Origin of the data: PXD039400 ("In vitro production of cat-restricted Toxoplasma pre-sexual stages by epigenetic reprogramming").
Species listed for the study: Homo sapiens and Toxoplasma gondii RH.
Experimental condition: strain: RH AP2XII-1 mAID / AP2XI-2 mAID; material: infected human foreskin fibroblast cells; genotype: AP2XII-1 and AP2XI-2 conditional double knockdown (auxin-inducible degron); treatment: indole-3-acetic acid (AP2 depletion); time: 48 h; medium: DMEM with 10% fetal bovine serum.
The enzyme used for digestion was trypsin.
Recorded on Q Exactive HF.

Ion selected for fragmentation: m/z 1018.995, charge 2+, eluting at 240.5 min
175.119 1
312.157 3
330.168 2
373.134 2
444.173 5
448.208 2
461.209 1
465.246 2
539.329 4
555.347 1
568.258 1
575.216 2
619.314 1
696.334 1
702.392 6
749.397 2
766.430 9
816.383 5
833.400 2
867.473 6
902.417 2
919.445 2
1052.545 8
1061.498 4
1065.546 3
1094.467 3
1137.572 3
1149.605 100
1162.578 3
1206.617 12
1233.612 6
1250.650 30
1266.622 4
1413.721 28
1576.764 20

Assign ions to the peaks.
y10: 1149.61
y11: 1250.65
y12: 1413.72
y13: 1576.76
y6: 766.43
y9: 1052.55
y11-NH3: 1233.61
y7: 867.47
b3-H2O: 312.16
b3: 330.17
y6-NH3: 749.40
y1: 175.12
b4: 461.21

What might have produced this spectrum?
ESLMYYTPGQTPSLFFR
Est. probability: 0.99